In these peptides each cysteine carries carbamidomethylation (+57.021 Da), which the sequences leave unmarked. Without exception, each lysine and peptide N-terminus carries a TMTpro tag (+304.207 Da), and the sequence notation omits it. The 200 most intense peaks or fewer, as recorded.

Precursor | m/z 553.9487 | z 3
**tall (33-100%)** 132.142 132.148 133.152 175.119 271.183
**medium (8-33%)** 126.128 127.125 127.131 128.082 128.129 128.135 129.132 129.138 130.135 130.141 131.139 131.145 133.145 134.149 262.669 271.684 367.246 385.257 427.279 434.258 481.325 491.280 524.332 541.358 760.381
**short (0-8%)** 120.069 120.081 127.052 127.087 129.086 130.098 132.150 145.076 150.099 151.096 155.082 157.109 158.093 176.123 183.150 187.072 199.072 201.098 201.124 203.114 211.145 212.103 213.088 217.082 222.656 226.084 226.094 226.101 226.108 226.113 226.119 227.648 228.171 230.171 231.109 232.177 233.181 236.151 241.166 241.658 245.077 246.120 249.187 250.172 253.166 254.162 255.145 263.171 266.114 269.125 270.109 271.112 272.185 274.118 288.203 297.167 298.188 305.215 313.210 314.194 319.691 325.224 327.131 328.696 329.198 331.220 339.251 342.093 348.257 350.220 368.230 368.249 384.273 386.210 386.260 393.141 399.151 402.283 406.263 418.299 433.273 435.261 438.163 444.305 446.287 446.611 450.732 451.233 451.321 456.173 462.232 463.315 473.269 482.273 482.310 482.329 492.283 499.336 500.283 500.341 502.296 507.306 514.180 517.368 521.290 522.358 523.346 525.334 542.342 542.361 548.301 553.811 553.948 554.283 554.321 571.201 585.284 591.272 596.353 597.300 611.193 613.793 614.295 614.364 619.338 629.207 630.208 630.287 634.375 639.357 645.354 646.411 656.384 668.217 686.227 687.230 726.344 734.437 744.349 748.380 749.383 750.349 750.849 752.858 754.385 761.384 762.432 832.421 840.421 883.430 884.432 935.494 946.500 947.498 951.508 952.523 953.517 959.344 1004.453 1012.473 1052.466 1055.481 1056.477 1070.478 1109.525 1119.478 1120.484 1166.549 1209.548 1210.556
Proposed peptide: EGPGDEDDPLRR
P(correct): 99%
Alternatives: none
Elemental formula: C62[13C]7H111N19[15N]2O26
Calculated mass: 1658.8185 Da
Precursor error: +3.5 ppm
Intensity explained: 81%
Bond coverage: 10 of 11
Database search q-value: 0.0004
Observed mass: 1658.824 Da
Order taken from the database: P3-G4
Assigned peaks: reporter ion at 126.128; internal GP-CO at 127.087; reporter ion at 127.125; reporter ion at 127.131; reporter ion at 128.129; reporter ion at 128.135; reporter ion at 129.132; reporter ion at 129.138; reporter ion at 130.135; reporter ion at 130.141; reporter ion at 131.139; reporter ion at 131.145; reporter ion at 132.142; reporter ion at 132.148; reporter ion at 132.150; reporter ion at 133.145; reporter ion at 133.152; reporter ion at 134.149; internal GP at 155.082; y1-H2O at 157.109; y1-NH3 at 158.093; y1 at 175.119; y1 13C at 176.123; internal PL-CO at 183.150; internal PL at 211.145; internal GPG at 212.103; internal DP at 213.088; internal DE-CO at 217.082; y3^2 at 222.656; internal DE at 245.077; y4-NH3^2 at 262.669; y4-NH3^2 13C at 263.171; internal PGD at 270.109; internal PGD 13C at 271.112; y4^2 at 271.183; y4^2 13C at 271.684; y4^2 13C2 at 272.185; whole tag at 305.215; y2-H2O at 313.210; y2-NH3 at 314.194; y5-H2O^2 at 319.691; internal GPGD at 327.131; y5^2 at 328.696; y5^2 13C at 329.198; y2 at 331.220; internal PLR at 367.246; internal PLR 13C at 368.249; y6^2 at 386.210; internal PGDE at 399.151; a1 at 406.263; y3-NH3 at 427.279; b1 at 434.258; b1 13C at 435.261; y3 at 444.305; y7^2 at 450.732; y7^2 13C at 451.233; b2-H2O at 473.269; internal DPLR at 482.273; b2 at 491.280; b2 13C at 492.283; internal PGDED at 514.180; y4-H2O at 523.346; y4-NH3 at 524.332; y4-NH3 13C at 525.334; y4 at 541.358; y4 13C at 542.361; precursor^3 at 553.948; precursor^3 13C at 554.283; y10^2 at 585.284; y11^2 at 613.793; y11^2 13C at 614.295; internal PGDEDD at 629.207; internal PGDEDD 13C at 630.208; y5-NH3 at 639.357; b4 at 645.354; y5 at 656.384; y6-NH3 at 754.385; b5 at 760.381; b5 13C at 761.384; y7-NH3 at 883.430; y7-NH3 13C at 884.432; b7 at 1004.453; y9-NH3 at 1055.481; y9-NH3 13C at 1056.477; b8 at 1119.478; b8 13C at 1120.484; y11-NH3 at 1209.548; y11-NH3 13C at 1210.556

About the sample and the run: Material from Rattus norvegicus was analysed. Sample conditions: material: whole brain. The digesting enzyme was trypsin. Mass spectrometer: Orbitrap Fusion. Fragmentation method: HCD.